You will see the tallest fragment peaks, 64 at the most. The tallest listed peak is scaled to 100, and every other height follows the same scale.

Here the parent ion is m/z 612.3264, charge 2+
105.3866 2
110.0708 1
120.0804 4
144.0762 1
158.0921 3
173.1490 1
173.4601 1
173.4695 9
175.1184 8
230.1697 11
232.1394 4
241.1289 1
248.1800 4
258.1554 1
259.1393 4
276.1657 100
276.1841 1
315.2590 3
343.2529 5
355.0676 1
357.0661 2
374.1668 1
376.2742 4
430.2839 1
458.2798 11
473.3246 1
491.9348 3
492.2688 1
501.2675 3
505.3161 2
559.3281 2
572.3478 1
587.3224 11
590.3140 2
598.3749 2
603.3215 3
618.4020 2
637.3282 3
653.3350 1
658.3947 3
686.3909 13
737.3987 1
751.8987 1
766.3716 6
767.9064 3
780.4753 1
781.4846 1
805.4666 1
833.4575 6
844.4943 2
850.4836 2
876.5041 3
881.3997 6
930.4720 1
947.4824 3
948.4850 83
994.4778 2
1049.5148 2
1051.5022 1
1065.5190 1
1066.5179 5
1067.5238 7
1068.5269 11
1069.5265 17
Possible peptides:
* (tmt)-LN(deam)EVFDTR (confidence 0.99)
PTMs: a TMT 6/10/11-plex tag on the N-terminus and deamidation on N2
Share of listed intensity explained: 71%
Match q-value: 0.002
Species: Chaetomium thermophilum
Order not fixed by the main ion series: none
What each peak is:
y2: 276.1657
b6: 948.4850
b4: 686.3909
b3: 587.3224
intact tag: 230.1697
b2: 458.2798
y1: 175.1184
y6: 766.3716
b5: 833.4575
y7: 881.3997
b1: 343.2529
y2-NH3: 259.1393
Imm-F: 120.0804
y5: 637.3282
prec-H2O 2+: 603.3215
a4: 658.3947
a1: 315.2590
y1-NH3: 158.0921
a3: 559.3281
b6-H2O: 930.4720
a5: 805.4666
y3-NH3: 374.1668
y2-H2O: 258.1554
a2: 430.2839

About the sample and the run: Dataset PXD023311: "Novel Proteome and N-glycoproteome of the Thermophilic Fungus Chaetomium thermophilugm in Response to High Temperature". In terms of species, the sample is from Thermochaetoides thermophila. Conditions of this sample: strain: CGMCC 3.17990; material: mycelium; medium: CCM medium; time: 3 days growth; temperature: 30, 50 and 55 °C mixed in one TMT set; fraction: 8. Proteins were cut into peptides with trypsin. Fragmentation was carried out by HCD, with Q Exactive Plus as the instrument.